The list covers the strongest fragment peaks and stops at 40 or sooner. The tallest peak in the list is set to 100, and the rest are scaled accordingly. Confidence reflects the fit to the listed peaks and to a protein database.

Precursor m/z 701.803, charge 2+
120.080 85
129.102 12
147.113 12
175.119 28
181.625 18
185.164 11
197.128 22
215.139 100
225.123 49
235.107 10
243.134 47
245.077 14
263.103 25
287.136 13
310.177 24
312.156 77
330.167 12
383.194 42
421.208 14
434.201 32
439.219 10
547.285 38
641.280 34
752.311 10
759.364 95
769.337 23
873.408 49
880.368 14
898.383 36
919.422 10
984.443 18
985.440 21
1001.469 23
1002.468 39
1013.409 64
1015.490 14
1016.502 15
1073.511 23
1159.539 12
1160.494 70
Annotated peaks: 147.113 -> y1 | 310.177 -> y2 | 439.219 -> y3 | 641.280 -> y5 | 769.337 -> y6 | 898.383 -> y7 | 1013.409 -> y8 | 243.134 -> b2 | 129.102 -> y1-H2O | 421.208 -> y3-H2O | 752.311 -> y6-NH3 | 880.368 -> y7-H2O | 225.123 -> b2-H2O | 215.139 -> a2 | 235.107 -> int(FD-CO) | 245.077 -> int(DE) | 263.103 -> int(FD) | 120.080 -> immonium F
Rank 1: ELFDEQSDEYK
Confidence in the match: 99%
PTMs: none; Monoisotopic mass: 1401.5936 Da; Intensity explained: 46%; Cleavages seen: 8 of 10; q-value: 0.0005; Neutral mass: 1401.591 Da; Termini: one end was not made by the enzyme; Stretches of unproven order: E1-L2, S7-D8

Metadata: Biological source: Arabidopsis thaliana. The sample: genotype: DCS1 overexpression (YFP tag); treatment: immunoprecipitation bait DCS1 (YFP tag). The proteins were cleaved with trypsin. The instrument in this experiment was Orbitrap Fusion; ions were fragmented by HCD.